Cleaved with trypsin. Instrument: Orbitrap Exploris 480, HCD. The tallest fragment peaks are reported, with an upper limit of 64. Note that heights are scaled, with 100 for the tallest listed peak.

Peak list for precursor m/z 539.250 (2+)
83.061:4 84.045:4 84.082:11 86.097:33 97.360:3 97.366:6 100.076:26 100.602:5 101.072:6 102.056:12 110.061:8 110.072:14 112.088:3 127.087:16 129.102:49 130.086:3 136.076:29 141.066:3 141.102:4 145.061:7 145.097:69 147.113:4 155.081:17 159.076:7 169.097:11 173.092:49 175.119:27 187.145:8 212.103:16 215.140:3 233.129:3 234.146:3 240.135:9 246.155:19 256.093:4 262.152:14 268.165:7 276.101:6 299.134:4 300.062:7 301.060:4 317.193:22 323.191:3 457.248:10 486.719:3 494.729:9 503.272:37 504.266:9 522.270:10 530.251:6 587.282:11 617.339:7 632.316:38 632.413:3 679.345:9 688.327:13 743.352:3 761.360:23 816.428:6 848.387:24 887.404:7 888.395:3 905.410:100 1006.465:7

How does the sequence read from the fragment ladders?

The precursor sits at m/z 539.250 with charge 2+, so the neutral mass is 1076.485 Da.

y ions: C-terminus first, starting mass water plus a proton (19.018):
y1 175.119: +156.101 = R
y2 246.155: +71.036 = A
y3 317.193: +71.038 = A
y4 503.272: +186.079 = W
y5 632.316: +129.044 = E
y6 761.360: +129.044 = E
y7 848.387: +87.027 = S
y8 905.410: +57.023 = G
y9 1006.465: +101.055 = T
Step from the last y ion to MH+: 71.03 = A

matched_peptide = ATGSEEWAAR; calculated_mass = 1076.489 Da.

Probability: 0.99
Marked peaks: Imm-E-18 at 84.045, Imm-E at 102.056, Imm-R-17 at 112.088, internal-TG-18 at 141.066, internal-GS at 145.061, a2 at 145.097, b2-18 at 155.081, internal-TG at 159.076, b2 at 173.092, y1 at 175.119, b3-18 at 212.103, y2 at 246.155, b4-18 at 299.134, y3 at 317.193, y9-18^2+ at 494.729, y4 at 503.272, p-18^2+ at 530.251, y5 at 632.316, y6-18 at 743.352, y6 at 761.360, y7 at 848.387, y8-18 at 887.404, y8 at 905.410, y9 at 1006.465